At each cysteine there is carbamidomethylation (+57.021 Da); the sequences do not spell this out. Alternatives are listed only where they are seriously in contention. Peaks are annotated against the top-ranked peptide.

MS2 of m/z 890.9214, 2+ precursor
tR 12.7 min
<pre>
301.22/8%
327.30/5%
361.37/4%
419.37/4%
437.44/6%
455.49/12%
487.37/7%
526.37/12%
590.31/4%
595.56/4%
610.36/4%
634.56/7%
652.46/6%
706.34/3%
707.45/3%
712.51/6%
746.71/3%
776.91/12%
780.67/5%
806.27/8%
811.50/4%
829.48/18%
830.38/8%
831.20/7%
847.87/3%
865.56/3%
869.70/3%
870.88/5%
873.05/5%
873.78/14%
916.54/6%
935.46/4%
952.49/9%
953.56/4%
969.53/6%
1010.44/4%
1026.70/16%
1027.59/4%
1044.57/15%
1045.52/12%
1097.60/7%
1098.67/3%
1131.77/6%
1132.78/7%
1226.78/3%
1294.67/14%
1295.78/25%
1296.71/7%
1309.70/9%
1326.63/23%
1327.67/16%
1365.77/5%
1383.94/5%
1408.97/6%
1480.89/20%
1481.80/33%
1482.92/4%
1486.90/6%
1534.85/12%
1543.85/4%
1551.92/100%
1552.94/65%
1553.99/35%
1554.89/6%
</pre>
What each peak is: 301.22 is y3 +APN | 487.37 is y4 +W | 865.56 is y7 +QSY | 952.49 is y8 +S | 1326.63 is y11 +PNY | 327.30 is b4 | 455.49 is b5 +K | 829.48 is b8 +PNY | 916.54 is b9 +S | 1044.57 is b10 +Q | 1294.67 is b12 +SY | 1480.89 is b13 +W | 1551.92 is b14 +A | 935.46 is y8-NH3 | 1097.60 is y9-H2O | 1309.70 is y11-NH3 | 437.44 is b5-H2O | 811.50 is b8-H2O | 1026.70 is b10-H2O | 1534.85 is b14-NH3 | 830.38 is b8 13C | 953.56 is y8 13C | 1045.52 is b10 13C | 1098.67 is y9-H2O 13C | 1327.67 is y11 13C | 1552.94 is b14 13C
Candidate sequences:
1) PAASKPNYSQSYWAPN 99%
Modified residues: none
Elemental formula: C81H113N21O25
Monoisotopic mass: 1779.8216 Da
Error: +3.7 ppm
Intensity explained: 58%
Bond coverage: 8 of 15
Residues whose order the peaks leave open: P1-S4, P6-Y8, S11-Y12, P15-N16

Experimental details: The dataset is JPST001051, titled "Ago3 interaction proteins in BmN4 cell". Sample origin: Bombyx mori. Conditions of this sample: strain: BmN4; material: cell lysate; extract: anti-Ago3 immunoprecipitate. Digestion enzyme: trypsin. Fragment spectra were generated by CID and measured on LTQ Orbitrap Velos. Fragments were measured at unit resolution, so match them within 0.5 m/z.